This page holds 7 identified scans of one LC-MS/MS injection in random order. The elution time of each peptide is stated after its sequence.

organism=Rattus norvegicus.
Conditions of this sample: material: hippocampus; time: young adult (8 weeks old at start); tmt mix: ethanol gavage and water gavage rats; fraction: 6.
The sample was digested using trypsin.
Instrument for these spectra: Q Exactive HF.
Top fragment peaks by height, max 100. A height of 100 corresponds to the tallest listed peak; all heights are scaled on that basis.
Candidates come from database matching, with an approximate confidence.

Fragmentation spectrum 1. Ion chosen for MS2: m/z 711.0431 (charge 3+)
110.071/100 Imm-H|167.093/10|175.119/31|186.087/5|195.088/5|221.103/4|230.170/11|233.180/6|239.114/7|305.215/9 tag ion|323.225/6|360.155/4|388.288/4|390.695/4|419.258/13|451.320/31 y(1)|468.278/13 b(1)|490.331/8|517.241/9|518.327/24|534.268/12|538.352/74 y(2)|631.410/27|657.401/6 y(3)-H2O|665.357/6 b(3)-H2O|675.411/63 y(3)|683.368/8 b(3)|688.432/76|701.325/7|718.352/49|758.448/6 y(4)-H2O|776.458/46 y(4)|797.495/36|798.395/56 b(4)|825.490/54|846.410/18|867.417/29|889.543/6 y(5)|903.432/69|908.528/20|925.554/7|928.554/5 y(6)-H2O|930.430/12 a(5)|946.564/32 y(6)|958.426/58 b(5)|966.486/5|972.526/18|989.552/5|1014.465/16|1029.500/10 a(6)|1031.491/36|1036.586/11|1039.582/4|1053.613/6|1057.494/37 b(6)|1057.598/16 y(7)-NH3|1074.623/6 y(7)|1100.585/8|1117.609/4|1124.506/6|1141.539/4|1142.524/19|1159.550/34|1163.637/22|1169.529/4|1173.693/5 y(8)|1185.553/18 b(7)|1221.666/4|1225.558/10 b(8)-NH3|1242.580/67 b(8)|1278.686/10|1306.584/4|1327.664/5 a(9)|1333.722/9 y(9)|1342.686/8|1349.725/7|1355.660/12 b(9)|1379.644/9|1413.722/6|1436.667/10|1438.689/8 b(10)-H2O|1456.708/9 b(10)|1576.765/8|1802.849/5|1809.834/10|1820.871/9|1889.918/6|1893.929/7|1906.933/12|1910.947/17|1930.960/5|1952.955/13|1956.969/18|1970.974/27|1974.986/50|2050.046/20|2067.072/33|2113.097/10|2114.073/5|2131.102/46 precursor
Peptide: (tmtpro)-YNTDC(cam)VQGLTHSK(tmtpro)
Est. probability: 99%
Not ruled out: none
Looks chimeric with: (tmtpro)-NVLGHM(ox)QQGGAPSPFDR [z=3] - y(1) (175.12); b(2) (518.33); y(4) (534.27); b(3) (631.41); b(4) (688.43); y(6) (718.35); b(5) (825.49); y(8) (846.41); y(9) (903.43); b(6) (972.53); y(10) (1031.49); b(7) (1100.59); y(11) (1159.55); y(12) (1306.58); b(10) (1342.69); b(11) (1413.72)
tR = 52.3 min

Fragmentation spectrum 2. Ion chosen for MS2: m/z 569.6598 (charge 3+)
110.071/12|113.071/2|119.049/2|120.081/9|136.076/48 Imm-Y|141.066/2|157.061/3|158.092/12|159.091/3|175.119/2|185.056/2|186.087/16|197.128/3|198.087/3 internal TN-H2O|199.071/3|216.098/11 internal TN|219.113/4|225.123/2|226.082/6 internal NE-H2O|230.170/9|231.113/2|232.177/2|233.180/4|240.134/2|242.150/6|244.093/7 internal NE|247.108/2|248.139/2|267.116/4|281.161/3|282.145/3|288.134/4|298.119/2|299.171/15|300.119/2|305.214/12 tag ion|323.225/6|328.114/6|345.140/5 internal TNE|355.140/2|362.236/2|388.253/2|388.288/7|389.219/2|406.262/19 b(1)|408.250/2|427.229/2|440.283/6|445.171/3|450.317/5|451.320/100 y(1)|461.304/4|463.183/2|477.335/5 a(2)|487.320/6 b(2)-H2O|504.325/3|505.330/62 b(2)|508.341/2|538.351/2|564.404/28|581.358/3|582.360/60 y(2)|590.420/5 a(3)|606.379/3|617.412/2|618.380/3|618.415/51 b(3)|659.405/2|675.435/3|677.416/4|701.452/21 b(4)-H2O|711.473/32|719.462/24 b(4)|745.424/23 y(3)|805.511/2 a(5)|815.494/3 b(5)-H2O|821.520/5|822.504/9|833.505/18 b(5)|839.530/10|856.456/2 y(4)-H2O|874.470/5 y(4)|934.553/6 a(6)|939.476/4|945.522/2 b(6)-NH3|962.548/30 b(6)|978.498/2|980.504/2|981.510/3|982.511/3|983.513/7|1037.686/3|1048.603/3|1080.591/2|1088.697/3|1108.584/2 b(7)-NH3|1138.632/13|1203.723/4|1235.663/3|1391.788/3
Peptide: (tmtpro)-TVITNEYMK(tmtpro)
Est. probability: 99%
Not ruled out: none
tR = 69.2 min

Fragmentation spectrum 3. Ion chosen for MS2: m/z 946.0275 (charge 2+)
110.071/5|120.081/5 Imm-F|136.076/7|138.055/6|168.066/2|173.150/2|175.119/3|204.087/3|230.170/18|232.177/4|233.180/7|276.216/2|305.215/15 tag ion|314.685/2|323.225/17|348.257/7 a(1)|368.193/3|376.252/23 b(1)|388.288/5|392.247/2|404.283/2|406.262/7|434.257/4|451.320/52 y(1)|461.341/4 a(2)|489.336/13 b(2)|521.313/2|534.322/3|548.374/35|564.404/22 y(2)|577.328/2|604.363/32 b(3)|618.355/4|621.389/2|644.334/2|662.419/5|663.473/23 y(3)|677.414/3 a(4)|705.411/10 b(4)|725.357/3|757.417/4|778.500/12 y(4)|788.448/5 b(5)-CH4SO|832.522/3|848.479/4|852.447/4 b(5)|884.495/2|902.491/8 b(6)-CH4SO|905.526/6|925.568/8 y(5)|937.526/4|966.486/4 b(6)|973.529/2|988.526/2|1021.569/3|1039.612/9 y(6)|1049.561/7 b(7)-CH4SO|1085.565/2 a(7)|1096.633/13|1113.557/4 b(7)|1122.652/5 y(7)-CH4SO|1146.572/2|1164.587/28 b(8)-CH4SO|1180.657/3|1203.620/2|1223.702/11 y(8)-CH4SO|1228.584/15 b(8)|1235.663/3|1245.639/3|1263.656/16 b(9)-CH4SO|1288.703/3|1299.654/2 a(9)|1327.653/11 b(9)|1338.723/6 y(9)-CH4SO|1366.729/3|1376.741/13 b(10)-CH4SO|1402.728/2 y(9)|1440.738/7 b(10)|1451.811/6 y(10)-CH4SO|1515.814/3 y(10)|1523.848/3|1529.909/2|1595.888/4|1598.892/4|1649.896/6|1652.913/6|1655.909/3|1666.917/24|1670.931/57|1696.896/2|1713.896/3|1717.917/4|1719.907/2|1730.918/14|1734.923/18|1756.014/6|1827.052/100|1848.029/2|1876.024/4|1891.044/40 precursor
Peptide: (tmtpro)-ALDTM(ox)NFDVIK(tmtpro)
Est. probability: 99%
Not ruled out: none
tR = 86.3 min

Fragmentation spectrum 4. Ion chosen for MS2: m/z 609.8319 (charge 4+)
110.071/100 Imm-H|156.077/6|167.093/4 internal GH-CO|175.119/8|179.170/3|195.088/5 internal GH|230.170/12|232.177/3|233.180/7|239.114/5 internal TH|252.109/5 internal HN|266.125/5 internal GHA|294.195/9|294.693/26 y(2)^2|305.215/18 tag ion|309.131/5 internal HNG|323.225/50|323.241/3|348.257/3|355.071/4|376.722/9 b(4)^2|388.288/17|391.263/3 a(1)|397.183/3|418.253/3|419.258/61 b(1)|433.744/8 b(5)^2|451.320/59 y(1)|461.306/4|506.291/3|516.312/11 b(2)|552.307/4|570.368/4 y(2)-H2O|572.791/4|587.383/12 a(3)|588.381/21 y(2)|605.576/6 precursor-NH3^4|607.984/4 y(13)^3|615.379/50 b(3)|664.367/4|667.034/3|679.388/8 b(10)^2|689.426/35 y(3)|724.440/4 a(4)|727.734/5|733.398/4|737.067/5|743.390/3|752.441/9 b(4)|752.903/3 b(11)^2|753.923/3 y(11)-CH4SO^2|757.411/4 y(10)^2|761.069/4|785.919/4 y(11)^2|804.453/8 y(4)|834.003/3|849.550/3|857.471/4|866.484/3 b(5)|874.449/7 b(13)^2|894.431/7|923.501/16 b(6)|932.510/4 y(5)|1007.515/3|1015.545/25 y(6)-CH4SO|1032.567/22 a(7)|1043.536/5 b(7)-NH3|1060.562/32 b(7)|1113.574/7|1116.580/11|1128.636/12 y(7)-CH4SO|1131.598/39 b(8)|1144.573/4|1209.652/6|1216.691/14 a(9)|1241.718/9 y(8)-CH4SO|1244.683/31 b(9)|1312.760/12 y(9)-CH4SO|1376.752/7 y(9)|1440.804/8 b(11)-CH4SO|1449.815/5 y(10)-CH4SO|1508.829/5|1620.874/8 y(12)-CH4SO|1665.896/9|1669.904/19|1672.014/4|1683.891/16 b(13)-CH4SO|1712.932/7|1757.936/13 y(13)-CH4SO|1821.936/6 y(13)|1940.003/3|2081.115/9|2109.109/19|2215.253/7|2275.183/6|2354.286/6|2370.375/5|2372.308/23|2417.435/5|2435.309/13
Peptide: (tmtpro)-NPVHNGHALLM(ox)QDTHK(tmtpro)
Est. probability: 99%
Not ruled out: none
tR = 40.1 min

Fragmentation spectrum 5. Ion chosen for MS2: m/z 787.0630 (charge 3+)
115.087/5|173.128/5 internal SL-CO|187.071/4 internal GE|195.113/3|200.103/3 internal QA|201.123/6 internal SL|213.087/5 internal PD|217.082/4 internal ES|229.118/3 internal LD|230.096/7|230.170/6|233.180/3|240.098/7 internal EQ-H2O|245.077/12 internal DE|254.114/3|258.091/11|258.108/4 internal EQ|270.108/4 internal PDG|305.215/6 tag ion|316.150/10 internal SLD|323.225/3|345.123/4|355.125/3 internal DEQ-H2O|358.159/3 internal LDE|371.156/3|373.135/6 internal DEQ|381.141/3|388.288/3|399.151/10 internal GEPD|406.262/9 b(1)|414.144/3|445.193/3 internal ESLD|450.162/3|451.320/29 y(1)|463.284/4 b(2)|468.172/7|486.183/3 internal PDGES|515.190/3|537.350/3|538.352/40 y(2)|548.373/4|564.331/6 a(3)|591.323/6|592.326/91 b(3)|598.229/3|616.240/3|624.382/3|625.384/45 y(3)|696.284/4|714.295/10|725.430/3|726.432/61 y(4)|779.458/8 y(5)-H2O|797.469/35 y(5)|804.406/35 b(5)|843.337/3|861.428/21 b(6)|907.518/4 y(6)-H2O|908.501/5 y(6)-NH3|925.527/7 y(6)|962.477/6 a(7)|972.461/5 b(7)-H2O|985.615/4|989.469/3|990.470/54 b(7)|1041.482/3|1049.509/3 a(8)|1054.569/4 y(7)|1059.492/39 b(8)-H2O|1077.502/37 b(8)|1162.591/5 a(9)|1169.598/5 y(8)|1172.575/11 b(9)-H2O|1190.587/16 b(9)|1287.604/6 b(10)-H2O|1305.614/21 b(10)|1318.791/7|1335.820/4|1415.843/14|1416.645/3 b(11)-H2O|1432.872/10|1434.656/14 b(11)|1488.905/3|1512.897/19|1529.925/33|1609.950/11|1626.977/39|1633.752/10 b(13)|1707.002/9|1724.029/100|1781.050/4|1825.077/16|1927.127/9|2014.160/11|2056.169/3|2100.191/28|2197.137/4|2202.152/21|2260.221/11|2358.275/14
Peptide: (tmtpro)-TGEPDGESLDEQATSSK(tmtpro)
Est. probability: 99%
Not ruled out: none
tR = 53.0 min

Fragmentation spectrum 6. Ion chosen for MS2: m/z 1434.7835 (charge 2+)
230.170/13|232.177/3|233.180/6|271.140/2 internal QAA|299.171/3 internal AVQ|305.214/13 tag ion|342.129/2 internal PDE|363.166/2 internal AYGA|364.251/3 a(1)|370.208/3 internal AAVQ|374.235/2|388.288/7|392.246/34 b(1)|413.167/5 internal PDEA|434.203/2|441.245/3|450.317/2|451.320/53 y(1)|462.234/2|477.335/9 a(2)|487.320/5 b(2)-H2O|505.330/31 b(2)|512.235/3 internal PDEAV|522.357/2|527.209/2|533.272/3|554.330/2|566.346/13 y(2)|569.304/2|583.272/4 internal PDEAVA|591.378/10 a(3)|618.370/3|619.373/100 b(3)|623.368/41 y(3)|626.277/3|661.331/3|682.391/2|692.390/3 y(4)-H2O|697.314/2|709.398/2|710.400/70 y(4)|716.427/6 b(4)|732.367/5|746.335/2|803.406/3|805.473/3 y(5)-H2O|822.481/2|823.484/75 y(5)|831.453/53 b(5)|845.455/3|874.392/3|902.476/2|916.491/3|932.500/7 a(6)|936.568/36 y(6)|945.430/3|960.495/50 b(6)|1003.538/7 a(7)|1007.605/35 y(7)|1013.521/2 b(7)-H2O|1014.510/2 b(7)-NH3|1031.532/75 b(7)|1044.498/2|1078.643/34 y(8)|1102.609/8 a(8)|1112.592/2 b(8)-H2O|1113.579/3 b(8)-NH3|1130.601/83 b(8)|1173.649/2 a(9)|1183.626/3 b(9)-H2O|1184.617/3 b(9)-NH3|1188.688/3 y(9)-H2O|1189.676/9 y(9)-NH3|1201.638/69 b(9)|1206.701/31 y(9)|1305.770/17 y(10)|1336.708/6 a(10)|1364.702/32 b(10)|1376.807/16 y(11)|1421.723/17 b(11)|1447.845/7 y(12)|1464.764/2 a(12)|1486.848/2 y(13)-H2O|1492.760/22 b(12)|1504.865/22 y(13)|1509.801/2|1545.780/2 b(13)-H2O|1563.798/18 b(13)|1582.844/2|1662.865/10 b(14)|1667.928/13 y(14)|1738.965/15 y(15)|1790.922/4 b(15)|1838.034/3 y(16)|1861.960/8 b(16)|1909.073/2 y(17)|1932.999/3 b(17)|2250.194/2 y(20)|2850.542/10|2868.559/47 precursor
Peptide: (tmtpro)-SINPDEAVAYGAAVQAAILSGDK(tmtpro)
Est. probability: 99%
Not ruled out: none
tR = 105.5 min

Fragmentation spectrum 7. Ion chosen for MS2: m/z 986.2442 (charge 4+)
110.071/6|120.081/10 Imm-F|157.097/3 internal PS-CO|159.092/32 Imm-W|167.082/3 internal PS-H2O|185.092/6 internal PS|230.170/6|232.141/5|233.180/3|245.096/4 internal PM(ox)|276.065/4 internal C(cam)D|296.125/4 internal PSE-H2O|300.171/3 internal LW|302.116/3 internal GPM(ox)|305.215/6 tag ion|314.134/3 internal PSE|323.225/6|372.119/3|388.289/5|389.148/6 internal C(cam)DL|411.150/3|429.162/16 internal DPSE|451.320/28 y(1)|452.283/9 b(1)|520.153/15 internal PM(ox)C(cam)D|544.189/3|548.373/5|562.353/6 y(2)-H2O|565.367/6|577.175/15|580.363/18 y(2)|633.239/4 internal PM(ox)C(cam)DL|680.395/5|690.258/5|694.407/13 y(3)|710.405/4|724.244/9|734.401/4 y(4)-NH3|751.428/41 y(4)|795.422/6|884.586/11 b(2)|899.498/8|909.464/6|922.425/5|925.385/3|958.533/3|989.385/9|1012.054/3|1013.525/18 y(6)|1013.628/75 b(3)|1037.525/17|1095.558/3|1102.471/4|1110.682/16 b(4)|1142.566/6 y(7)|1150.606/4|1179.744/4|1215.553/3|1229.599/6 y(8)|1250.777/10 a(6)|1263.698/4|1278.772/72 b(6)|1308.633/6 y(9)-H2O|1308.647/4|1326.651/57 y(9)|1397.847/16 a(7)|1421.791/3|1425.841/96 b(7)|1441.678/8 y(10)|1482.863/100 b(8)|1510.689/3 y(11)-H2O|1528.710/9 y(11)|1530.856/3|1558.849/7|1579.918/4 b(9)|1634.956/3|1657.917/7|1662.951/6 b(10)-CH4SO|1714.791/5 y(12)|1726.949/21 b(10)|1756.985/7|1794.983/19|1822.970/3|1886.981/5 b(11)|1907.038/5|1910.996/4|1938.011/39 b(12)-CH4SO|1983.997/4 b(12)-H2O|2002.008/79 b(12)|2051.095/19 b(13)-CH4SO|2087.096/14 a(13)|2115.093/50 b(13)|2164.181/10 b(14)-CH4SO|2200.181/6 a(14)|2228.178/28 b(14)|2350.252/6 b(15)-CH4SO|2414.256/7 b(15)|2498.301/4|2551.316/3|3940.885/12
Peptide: (tmtpro)-FK(tmtpro)EPPAFGPM(ox)C(cam)DLLWSDPSEDFGNEK(tmtpro)
Est. probability: 99%
Not ruled out: none
tR = 98.0 min